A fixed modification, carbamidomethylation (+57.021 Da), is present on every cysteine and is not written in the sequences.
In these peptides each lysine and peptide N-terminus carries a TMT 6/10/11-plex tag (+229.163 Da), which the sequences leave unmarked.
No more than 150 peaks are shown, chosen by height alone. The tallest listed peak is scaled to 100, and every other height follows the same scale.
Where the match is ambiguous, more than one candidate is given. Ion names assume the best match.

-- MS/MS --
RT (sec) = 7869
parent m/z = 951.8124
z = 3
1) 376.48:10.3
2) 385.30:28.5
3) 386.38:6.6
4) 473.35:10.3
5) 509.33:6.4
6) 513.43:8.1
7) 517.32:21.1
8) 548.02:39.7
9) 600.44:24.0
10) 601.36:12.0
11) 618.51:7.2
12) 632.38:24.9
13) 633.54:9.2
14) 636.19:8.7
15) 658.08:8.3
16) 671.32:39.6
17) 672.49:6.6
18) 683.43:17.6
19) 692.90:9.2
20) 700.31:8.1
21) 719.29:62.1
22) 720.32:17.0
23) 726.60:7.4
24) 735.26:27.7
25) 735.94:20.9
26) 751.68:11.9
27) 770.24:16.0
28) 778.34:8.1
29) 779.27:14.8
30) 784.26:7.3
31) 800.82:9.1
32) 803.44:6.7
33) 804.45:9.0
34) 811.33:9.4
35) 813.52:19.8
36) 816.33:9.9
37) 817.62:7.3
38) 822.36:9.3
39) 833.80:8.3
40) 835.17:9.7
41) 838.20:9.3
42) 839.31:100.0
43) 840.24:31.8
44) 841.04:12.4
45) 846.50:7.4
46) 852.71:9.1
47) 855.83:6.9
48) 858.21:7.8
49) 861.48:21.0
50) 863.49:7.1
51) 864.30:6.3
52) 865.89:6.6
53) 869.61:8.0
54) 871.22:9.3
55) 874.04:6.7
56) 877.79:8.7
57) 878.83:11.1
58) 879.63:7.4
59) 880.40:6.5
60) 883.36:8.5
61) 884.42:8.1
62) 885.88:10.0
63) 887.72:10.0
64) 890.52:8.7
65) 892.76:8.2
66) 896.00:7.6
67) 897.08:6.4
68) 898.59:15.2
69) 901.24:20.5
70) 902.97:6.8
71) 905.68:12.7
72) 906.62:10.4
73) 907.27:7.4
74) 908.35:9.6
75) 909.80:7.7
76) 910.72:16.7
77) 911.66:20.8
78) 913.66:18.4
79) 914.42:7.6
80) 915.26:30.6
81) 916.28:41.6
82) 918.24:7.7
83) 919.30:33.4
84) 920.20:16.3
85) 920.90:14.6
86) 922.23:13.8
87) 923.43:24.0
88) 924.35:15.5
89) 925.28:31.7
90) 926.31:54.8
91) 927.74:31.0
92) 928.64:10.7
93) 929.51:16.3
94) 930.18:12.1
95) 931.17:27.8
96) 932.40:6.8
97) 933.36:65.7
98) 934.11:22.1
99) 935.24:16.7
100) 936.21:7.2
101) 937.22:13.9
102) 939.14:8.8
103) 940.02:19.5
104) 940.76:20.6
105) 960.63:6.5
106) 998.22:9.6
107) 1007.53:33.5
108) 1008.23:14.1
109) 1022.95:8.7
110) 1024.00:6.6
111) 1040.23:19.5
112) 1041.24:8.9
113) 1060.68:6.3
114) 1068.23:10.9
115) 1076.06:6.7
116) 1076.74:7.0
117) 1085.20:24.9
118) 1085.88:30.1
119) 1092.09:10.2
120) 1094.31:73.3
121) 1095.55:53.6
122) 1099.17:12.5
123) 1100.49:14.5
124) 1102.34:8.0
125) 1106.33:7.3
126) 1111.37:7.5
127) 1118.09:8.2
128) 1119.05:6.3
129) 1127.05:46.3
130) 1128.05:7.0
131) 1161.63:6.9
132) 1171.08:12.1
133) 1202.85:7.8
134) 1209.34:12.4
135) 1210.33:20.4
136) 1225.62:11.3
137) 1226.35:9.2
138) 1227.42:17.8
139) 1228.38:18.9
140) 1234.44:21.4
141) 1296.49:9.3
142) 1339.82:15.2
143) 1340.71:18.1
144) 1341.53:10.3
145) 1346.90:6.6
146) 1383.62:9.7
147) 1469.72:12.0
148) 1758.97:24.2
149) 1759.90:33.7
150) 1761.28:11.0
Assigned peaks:
y3 385.30
y4 513.43
y5 600.44
y6 671.32
y8 839.31
y9 926.31
y11 1094.31
y11(2+) 548.02
y13 1296.49
y14 1383.62
b3 517.32
b4 632.38
b5 719.29
b6 816.33
b9 1227.42
b10 1340.71
b11 1469.72
b14 1758.97
b17(2+) 1007.53
b20(2+) 1127.05
b22(2+) 1234.44
b24(2+) 1339.82
b15-18(2+) 919.30
b21-18(2+) 1161.63
y16(2+) or b13-18(2+) 813.52
b13(2+) or y8-17 822.36
y3 13C 386.38
y5 13C 601.36
b4 13C 633.54
y6 13C 672.49
b5 13C 720.32
y8 13C 840.24
b10 13C 1341.53
Leading candidate: STVDSPPWQLESSDPASPAASQPLR selected as M+1
How sure: probable, 85%
Next best: none
Modifications: only the fixed ones | Share of listed intensity explained: 36% | From protein: Protein Daple (CCDC88C, Q9P219) | Position in protein: 1428-1452 | Species: Homo sapiens | Observed mass: 2852.415 Da (M+1 peak) | Order taken from the database: S1-V3, P7-Q9, S13-D14, P15-A16, P18-A19, P23-L24

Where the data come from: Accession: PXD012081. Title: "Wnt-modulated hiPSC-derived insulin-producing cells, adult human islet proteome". organism=Homo sapiens. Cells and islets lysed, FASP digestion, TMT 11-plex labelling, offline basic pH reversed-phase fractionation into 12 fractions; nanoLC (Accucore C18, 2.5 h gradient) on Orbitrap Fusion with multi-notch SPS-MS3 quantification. Sample conditions: run type: fraction series; material: hiPSC-derived pancreatic endocrine cells and adult pancreatic islets (mixed in TMT pool); extract: basic pH reversed-phase peptide fraction. For digestion, trypsin was used. Which instrument and fragmentation? Orbitrap Fusion and CID. Low-resolution MS/MS; allow 0.5 m/z on fragment masses.